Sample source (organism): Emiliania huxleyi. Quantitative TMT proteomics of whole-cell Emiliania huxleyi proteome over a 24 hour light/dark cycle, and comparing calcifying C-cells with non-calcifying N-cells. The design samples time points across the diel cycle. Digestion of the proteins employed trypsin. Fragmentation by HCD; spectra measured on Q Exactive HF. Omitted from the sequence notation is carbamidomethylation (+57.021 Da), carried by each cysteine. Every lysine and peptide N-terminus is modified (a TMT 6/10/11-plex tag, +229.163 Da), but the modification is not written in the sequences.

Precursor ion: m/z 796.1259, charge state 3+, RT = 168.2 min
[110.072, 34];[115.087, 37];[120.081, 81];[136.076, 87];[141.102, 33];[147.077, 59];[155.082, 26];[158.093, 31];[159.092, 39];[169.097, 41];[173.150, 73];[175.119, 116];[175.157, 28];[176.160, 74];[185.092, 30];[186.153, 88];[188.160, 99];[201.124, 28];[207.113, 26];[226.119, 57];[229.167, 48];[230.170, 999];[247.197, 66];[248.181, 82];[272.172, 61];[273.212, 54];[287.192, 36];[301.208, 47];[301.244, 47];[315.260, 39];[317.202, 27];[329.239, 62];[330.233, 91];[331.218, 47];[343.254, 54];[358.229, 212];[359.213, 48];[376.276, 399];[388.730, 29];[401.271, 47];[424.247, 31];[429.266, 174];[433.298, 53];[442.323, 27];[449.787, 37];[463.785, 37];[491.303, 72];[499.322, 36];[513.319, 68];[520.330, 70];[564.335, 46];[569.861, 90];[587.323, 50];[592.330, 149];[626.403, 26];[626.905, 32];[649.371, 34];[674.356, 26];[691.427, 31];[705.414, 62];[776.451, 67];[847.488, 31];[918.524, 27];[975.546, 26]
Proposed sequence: QAYLAAAGLSTFKDDK
Confidence: 99%
Other contenders: n/a
PTMs: only the fixed ones; Precursor mass error: +1.9 ppm; Explained intensity: 53%; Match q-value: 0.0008; Residues the ladder does not order: L9-D14
Explained peaks: {"376.28": "y1+", "491.30": "y2+", "358.23": "b1+", "429.27": "b2+", "592.33": "b3+", "705.41": "b4+", "776.45": "b5+", "847.49": "b6+", "918.52": "b7+", "975.55": "b8+", "330.23": "a1+", "401.27": "a2+", "564.34": "a3+", "120.08": "Imm-F", "136.08": "Imm-Y", "230.17": "intact tag"}